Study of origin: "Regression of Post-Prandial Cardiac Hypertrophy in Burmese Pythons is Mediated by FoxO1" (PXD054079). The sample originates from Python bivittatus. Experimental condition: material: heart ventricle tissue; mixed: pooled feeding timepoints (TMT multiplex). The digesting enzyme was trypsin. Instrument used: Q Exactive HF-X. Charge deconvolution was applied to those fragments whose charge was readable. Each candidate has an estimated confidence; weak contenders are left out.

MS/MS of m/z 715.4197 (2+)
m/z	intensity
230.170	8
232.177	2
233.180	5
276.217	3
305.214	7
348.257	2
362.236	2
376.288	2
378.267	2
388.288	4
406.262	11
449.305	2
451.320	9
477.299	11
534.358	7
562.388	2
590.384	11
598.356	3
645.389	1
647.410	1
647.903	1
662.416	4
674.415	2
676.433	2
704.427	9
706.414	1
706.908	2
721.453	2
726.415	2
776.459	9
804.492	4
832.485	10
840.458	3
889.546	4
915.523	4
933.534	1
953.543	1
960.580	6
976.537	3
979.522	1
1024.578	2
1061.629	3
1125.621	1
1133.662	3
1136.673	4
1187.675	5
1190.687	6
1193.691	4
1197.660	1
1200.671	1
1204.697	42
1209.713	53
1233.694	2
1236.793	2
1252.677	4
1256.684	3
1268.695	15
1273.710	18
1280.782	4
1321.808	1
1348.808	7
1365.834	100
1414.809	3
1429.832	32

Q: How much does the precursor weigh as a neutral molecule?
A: From (m/z − 1.00728) × 2 we get 1428.825 Da.

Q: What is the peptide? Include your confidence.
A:
1. [+304.2071]-TALNQM[+15.9949]K[+304.2071], secure

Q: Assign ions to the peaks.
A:
y1	451.32
y2	598.36
y3	726.42
y4	840.46
y5	953.54
y6	1024.58
b1	406.26
b2	477.30
b3	590.38
b4	704.43
b5	832.49
b6	979.52
y2-CH4SO	534.36
y3-CH4SO	662.42
y4-CH4SO	776.46
y5-CH4SO	889.55
y6-CH4SO	960.58
b6-CH4SO	915.52
a1	378.27
a2	449.31
a3	562.39
a4	676.43
a5	804.49
precursor-H2O++	706.41
precursor-NH3++	706.91
precursor	1429.83
intact tag	305.21

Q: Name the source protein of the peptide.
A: Cytochrome b-c1 complex subunit 2, mitochondrial (LOC103062051, A0A9F5IWR1), residues 354 to 360.

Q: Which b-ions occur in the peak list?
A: b1, b2, b3, b4, b5 and b6.

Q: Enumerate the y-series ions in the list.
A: y1, y2, y3, y4, y5 and y6.

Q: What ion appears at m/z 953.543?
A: The peak at m/z 953.543 is y5: the last 5 residues (LNQMK), charge 1+.